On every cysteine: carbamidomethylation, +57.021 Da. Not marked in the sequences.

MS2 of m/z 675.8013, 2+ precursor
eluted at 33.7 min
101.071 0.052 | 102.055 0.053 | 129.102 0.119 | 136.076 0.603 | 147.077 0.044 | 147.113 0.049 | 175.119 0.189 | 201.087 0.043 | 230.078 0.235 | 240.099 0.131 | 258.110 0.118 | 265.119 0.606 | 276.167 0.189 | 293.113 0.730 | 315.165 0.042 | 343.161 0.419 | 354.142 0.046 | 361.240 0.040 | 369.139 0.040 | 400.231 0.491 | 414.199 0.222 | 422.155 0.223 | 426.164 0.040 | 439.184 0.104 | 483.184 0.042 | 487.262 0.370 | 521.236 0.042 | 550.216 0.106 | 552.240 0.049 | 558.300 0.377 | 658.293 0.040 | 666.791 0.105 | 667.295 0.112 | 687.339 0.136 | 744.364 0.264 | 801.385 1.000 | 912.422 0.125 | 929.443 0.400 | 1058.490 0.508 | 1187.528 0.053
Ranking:
#1 YQ[+0.9840]EQGGEASPQR (confidence 99%)
Mods: deamidation on Q2 | Precursor error: +2.4 ppm | Cleavages seen: 10 of 11 | Species: Homo sapiens | Precursor neutral mass: 1349.588 Da | Order taken from the database: P10-Q11
Fragment assignments:
101.071 0.052 <Q immonium> | 102.055 0.053 <E immonium> | 129.102 0.119 <none> | 136.076 0.603 <Y immonium> | 147.077 0.044 <none> | 147.113 0.049 <none> | 175.119 0.189 <y1> | 201.087 0.043 <internal EA> | 230.078 0.235 <none> | 240.099 0.131 <internal EQ-H2O> | 258.110 0.118 <internal EQ> | 265.119 0.606 <a2> | 276.167 0.189 <none> | 293.113 0.730 <b2> | 315.165 0.042 <none> | 343.161 0.419 <none> | 354.142 0.046 <none> | 361.240 0.040 <none> | 369.139 0.040 <none> | 400.231 0.491 <y3> | 414.199 0.222 <none> | 422.155 0.223 <b3> | 426.164 0.040 <none> | 439.184 0.104 <none> | 483.184 0.042 <none> | 487.262 0.370 <y4> | 521.236 0.042 <y10-NH3++> | 550.216 0.106 <b4> | 552.240 0.049 <none> | 558.300 0.377 <y5> | 658.293 0.040 <none> | 666.791 0.105 <precursor-H2O++> | 667.295 0.112 <precursor-H2O++ 13C> | 687.339 0.136 <y6> | 744.364 0.264 <y7> | 801.385 1.000 <y8> | 912.422 0.125 <y9-NH3> | 929.443 0.400 <y9> | 1058.490 0.508 <y10> | 1187.528 0.053 <y11>

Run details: Species of origin: Homo sapiens. HLA peptides isolated from glioblastoma cell lines with or without decitabine treatment; LC-MS/MS on Q Exactive instruments. Recorded for this sample: material: glioblastoma cell line cells. Fragmentation type: HCD.